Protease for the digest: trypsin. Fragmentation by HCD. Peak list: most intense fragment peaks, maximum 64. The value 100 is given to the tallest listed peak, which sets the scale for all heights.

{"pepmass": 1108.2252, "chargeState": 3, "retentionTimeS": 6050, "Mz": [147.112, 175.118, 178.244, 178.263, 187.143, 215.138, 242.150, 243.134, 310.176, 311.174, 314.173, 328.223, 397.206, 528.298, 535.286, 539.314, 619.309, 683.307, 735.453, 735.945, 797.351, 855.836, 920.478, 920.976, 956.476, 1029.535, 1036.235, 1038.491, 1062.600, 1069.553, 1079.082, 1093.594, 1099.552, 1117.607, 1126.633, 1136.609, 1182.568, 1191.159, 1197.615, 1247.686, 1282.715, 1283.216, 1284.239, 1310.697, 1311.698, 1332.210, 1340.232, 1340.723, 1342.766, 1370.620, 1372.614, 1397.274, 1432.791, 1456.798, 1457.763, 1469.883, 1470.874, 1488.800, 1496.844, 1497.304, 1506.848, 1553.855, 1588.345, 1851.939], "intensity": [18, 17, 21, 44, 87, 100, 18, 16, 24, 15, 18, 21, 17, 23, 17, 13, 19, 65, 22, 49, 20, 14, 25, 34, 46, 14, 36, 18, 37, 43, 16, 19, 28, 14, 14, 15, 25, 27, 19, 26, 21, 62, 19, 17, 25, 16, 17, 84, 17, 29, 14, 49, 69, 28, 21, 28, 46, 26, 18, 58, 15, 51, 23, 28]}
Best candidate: LPATEM(+15.99)SPLIQLSVGSQAISTGSGALNPEYM(+15.99)K, probability 0.90
Modifications: oxidation on M6 and oxidation on M31
Formula: C143H236N36O50S2
Calculated monoisotopic mass: 3321.6472 Da
Precursor mass error: +2.0 ppm
Explained intensity: 17%
Bonds covered: 9 of 31
Residues whose order the peaks leave open: L1-L9, S13-I19, S20-S23, G24-L26, P28-M31
Fragment matches:
- 683.307: y5
- 956.476: b9
- 1069.553: b10
- 1370.620: y13
- 1311.698: b12 13C
- 797.351: y6
- 1197.615: b11
- 619.309: y5-CH4SO
- 147.112: y1
- 1038.491: y9
- 1310.697: b12